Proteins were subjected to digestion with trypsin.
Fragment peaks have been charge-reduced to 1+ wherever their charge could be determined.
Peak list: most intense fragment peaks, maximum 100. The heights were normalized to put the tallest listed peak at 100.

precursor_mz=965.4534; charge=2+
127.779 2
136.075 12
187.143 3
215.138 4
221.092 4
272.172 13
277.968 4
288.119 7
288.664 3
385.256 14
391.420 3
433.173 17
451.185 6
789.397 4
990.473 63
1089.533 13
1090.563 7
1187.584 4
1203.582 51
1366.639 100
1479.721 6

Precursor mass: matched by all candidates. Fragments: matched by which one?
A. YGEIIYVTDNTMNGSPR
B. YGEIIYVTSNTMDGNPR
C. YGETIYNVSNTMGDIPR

Answer: C
Number of matched b and y ions: 2 for A, 2 for B and 10 for C.

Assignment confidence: 0.99
Ion assignments:
- y2, 272.172
- y3, 385.256
- y7, 789.397
- y9, 990.473
- y10, 1089.533
- y11, 1203.582
- y12, 1366.639
- y13, 1479.721
- b2, 221.092
- b4, 451.185
- b4-H2O, 433.173
- internal-TI-CO, 187.143
- internal-TI, 215.138
- internal-GET, 288.119
- immonium Y, 136.075